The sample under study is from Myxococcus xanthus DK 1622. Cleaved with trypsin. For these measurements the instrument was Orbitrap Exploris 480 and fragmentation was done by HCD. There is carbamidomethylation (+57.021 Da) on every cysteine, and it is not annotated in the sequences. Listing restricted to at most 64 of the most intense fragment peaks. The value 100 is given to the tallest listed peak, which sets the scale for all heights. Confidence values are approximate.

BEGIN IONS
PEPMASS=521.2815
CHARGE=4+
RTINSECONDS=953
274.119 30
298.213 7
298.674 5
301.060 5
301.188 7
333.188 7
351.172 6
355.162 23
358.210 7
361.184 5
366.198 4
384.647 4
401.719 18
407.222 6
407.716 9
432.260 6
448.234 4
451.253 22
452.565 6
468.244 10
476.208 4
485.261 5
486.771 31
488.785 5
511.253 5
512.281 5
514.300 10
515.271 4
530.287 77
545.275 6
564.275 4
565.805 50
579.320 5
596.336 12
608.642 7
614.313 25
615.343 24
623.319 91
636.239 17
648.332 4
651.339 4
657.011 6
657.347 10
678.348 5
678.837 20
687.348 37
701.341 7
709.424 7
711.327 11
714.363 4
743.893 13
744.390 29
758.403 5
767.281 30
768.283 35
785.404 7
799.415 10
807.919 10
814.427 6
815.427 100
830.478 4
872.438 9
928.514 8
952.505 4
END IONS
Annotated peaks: 366.20 y6²⁺, 401.72 y7²⁺, 451.25 y8²⁺, 486.77 y9²⁺, 530.29 y10²⁺, 565.81 y11²⁺, 623.32 y12²⁺, 687.35 y13²⁺, 743.89 y14²⁺, 807.92 y15²⁺, 872.44 y16²⁺, 614.31 y17³⁺, 657.01 y18³⁺, 596.34 b5, 298.67 b5²⁺, 709.42 b6, 952.51 b8, 512.28 b9²⁺, 515.27 y4-NH3, 714.36 y6-NH3, 785.40 y7-NH3, 678.35 y13-H2O²⁺, 678.84 y13-NH3²⁺, 799.42 y15-NH3²⁺, 579.32 b5-NH3, 468.24 b8-NH3²⁺, 355.16 internal-PEQ, 711.33 internal-PEQLQD, 657.35 y18³⁺ M+1
Assignment: IKPEQLQDASAVAAQSNRR (firm, 99%)
Precursor mass error: -0.4 ppm
Matched intensity: 56%
Source protein: Response regulator (MXAN_6627, Q1CXX8)